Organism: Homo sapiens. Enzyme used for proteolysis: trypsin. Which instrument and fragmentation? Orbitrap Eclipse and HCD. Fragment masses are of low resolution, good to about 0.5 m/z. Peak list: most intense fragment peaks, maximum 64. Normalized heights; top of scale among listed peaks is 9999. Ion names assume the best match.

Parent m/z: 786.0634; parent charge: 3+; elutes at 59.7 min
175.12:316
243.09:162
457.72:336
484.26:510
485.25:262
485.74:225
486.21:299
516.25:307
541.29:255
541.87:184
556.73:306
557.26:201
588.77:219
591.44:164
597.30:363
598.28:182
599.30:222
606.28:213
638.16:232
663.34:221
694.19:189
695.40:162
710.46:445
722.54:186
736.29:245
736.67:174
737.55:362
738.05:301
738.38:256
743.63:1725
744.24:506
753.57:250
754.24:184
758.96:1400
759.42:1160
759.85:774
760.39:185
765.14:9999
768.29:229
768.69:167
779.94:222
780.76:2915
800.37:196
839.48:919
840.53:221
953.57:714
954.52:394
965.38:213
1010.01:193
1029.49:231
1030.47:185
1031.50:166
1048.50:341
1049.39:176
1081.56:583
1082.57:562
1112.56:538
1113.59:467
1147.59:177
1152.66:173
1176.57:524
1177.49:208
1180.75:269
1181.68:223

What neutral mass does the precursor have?
M = (m/z − 1.00728) × 3 = 2355.168 Da.

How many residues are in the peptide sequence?
It has 19 residues.

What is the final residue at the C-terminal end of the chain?
R = arginine.

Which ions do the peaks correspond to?
y12^2	759.42
b7	839.48
b8	953.57
b9	1081.56
y9	1176.57
b4	484.26
b6	710.46
b8 isotope	954.52
b5	597.30
y7^2	457.72
y1	175.12
y4	516.25
b10	1180.75
b9^2	541.29
y8	1029.49
b10 isotope	1181.68
b7 isotope	840.53
y5	663.34
y9^2	588.77
y9 isotope	1177.49
y6	800.37
y8 isotope	1030.47
b5 isotope	598.28

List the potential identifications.
IRVDILENQVM(+15.99)DNHM(+15.99)ELVR
Confidence in the match: 0.99